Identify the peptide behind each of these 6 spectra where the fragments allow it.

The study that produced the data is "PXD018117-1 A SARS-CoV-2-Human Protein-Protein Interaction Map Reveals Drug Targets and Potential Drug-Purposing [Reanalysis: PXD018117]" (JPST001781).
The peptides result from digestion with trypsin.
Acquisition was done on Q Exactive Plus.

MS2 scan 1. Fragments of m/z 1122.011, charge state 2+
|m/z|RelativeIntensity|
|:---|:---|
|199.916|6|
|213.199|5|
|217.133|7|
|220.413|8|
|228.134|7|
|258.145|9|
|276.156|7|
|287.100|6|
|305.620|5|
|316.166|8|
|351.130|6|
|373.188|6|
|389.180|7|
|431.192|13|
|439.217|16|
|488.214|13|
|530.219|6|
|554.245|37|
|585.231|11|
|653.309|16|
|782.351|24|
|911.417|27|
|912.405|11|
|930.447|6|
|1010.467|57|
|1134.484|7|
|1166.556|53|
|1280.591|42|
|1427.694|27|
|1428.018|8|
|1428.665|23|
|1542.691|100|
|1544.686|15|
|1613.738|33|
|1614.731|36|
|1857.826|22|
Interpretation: VNDGPFADFNGVVEEVDYEK [99%]
Peak identities:
| m/z | ion |
|---|---|
| 258.145 | y(2)-H2O |
| 276.156 | y(2) |
| 287.100 | int(NDG) |
| 316.166 | int(PFA) |
| 373.188 | int(GPFA) |
| 431.192 | int(PFAD) |
| 439.217 | y(3) |
| 554.245 | y(4) |
| 653.309 | y(5) |
| 782.351 | y(6) |
| 911.417 | y(7) |
| 1010.467 | y(8) |
| 1134.484 | b(11) |
| 1166.556 | y(10) |
| 1280.591 | y(11) |
| 1427.694 | y(12) |
| 1542.691 | y(13) |
| 1613.738 | y(14) |
| 1614.731 | y(14) M+1 |
| 1857.826 | y(16) |

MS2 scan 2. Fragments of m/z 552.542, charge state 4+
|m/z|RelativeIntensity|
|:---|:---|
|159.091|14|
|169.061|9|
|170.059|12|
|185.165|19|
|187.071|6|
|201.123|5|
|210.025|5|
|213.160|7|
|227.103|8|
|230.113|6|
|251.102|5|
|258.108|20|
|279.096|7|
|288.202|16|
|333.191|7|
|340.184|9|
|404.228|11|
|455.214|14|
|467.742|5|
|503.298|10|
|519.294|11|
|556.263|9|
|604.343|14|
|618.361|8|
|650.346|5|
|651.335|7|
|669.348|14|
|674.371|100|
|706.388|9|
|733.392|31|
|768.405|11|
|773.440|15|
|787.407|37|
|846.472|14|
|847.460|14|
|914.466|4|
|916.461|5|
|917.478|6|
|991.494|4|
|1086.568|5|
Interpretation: THLVSPAMAAAAAVTGHFADIR [60%]; or none of these [40%]
Peak identities:
| m/z | ion |
|---|---|
| 288.202 | y(2) |
| 650.346 | y(13)++ |
| 706.388 | b(7) |
| 916.461 | y(8) |
| 1086.568 | y(10) |

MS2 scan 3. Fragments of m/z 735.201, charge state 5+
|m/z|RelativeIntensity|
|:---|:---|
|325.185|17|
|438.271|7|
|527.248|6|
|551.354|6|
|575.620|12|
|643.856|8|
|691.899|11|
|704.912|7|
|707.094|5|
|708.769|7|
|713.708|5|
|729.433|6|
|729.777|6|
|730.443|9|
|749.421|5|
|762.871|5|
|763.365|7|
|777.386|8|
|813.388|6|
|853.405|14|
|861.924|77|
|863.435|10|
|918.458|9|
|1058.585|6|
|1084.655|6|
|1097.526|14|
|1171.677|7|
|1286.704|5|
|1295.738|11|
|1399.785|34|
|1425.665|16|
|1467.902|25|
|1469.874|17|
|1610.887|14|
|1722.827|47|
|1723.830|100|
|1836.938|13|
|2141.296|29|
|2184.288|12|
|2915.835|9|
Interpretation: DISPQAPTHILIIPNILIPTVNDVSAEHEQALGR [90%]
Peak identities:
| m/z | ion |
|---|---|
| 325.185 | int(IPN) |
| 438.271 | int(IIPN) |
| 551.354 | int(PNILI) |
| 643.856 | b(12)++ |
| 762.871 | y(14)++ |
| 813.388 | y(15)++ |
| 853.405 | y(16)-NH3++ |
| 861.924 | y(16)++ |
| 918.458 | y(17)++ |
| 1097.526 | y(10) |
| 1286.704 | b(12) |
| 1399.785 | b(13) |
| 1425.665 | y(13) |
| 1610.887 | b(15) |
| 1722.827 | y(16) |

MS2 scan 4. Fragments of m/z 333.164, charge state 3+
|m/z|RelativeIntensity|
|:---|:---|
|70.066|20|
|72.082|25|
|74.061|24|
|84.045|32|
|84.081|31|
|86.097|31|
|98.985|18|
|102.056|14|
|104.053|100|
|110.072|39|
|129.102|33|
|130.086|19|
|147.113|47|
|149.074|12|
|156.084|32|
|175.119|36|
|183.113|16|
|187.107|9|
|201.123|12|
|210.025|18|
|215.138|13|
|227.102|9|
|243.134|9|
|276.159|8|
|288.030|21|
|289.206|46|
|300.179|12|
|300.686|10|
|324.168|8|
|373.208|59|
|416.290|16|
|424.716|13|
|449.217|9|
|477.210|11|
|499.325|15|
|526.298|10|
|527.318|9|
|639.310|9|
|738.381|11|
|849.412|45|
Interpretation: MQVEHPEK [98%]
Peak identities:
| m/z | ion |
|---|---|
| 70.066 | Imm-P |
| 72.082 | Imm-V |
| 74.061 | y(1)++ |
| 84.045 | Imm-E-H2O |
| 84.081 | Imm-K-NH3 |
| 102.056 | Imm-E |
| 104.053 | Imm-M |
| 110.072 | Imm-H |
| 129.102 | y(1)-H2O |
| 130.086 | y(1)-NH3 |
| 147.113 | y(1) |
| 187.107 | y(3)++ |
| 227.102 | int(PE) |
| 276.159 | y(2) |
| 373.208 | y(3) |
| 424.716 | y(7)-H2O++ |
| 639.310 | y(5) |
| 738.381 | y(6) |
| 849.412 | y(7)-NH3 |

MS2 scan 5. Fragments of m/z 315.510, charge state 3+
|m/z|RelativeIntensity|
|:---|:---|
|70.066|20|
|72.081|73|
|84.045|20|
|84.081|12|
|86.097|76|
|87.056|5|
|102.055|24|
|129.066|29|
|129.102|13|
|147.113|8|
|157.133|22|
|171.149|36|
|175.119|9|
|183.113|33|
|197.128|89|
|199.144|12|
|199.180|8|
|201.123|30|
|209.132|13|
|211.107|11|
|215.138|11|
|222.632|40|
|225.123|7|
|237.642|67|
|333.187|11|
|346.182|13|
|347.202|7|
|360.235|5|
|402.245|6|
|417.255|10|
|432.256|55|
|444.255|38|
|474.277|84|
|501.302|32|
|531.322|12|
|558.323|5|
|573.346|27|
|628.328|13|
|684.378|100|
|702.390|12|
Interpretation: EIEVGGGRK [99%]
Peak identities:
| m/z | ion |
|---|---|
| 72.081 | Imm-V |
| 84.045 | Imm-E-H2O |
| 84.081 | Imm-K-NH3 |
| 86.097 | Imm-L/I |
| 102.055 | a(1) |
| 129.102 | y(1)-H2O |
| 147.113 | y(1) |
| 209.132 | y(4)++ |
| 215.138 | a(2) |
| 225.123 | b(2)-H2O |
| 237.642 | y(5)++ |
| 360.235 | y(3) |
| 417.255 | y(4) |
| 474.277 | y(5) |
| 573.346 | y(6) |
| 684.378 | y(7)-H2O |
| 702.390 | y(7) |

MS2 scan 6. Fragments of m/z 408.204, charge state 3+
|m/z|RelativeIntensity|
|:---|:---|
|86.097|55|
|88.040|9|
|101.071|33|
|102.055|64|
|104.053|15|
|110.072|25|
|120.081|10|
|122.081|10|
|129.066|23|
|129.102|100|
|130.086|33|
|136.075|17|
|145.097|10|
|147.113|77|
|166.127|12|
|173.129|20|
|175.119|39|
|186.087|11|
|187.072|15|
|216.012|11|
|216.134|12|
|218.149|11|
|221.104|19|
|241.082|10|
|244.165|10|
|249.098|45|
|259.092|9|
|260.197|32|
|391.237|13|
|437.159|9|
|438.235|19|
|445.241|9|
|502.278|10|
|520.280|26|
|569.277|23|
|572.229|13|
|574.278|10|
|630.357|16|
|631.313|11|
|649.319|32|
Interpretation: SKTAGEEEMIK [99%]
Peak identities:
| m/z | ion |
|---|---|
| 86.097 | Imm-L/I |
| 102.055 | Imm-E |
| 104.053 | Imm-M |
| 129.102 | y(1)-H2O |
| 130.086 | y(1)-NH3 |
| 147.113 | y(1) |
| 216.134 | b(2) |
| 260.197 | y(2) |
| 391.237 | y(3) |
| 445.241 | b(5) |
| 520.280 | y(4) |
| 574.278 | b(6) |
| 631.313 | y(5)-H2O |
| 649.319 | y(5) |